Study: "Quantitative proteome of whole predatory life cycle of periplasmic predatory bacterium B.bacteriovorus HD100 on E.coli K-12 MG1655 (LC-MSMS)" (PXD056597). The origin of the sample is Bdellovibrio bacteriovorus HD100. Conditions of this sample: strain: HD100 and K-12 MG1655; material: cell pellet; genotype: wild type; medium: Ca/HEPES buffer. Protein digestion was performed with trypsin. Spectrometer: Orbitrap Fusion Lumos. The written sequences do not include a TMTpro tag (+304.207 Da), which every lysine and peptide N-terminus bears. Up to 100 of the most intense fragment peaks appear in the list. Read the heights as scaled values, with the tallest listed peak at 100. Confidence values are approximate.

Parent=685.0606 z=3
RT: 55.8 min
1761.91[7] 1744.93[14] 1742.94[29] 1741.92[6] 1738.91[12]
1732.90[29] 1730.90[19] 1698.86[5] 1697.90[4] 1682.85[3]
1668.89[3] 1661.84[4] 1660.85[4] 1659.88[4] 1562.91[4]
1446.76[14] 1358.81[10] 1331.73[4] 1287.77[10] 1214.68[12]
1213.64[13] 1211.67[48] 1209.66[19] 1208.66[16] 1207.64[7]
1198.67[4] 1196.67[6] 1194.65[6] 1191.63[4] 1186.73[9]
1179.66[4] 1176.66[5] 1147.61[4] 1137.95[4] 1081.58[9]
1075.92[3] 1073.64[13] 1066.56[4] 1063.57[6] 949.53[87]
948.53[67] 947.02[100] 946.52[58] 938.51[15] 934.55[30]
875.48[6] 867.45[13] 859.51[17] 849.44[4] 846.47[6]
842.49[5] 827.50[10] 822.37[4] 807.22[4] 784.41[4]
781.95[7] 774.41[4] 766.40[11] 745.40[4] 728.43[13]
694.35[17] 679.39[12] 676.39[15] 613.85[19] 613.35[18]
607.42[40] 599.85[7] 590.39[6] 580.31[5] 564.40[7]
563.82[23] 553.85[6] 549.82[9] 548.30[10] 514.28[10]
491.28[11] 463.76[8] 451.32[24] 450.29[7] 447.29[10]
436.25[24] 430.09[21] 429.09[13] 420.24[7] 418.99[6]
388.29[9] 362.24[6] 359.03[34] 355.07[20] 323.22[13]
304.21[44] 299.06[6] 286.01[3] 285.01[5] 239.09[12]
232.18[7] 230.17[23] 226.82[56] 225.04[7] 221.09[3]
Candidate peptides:
* GEGFATLTIHDKR - very high
Calculated monoisotopic mass: 2052.1613 Da
Backbone bonds with an ion: 11 of 12
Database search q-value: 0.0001
Protein match: Putative pilus assembly transmembrane protein (PilQ, Q6MRH2)
Measured neutral mass: 2052.160 Da
Residues whose order the peaks leave open: K12-R13
Peak labels: y2 2+ (304.21); b1 (362.24); b2 (491.28); b3 (548.30); y2-NH3 (590.39); y2 (607.42); precursor-NH3 3+ (679.39); b5 (766.40); y11 2+ (781.95); y4-NH3 (842.49); y12 2+ (846.47); b6-H2O (849.44); y4 (859.51); b6 (867.45); b8-H2O (1063.57); y6 (1073.64); b8 (1081.58); b9-H2O (1176.66); y7 (1186.73); y8 (1287.77); b10 (1331.73); y9 (1358.81); b11 (1446.76); y11 (1562.91)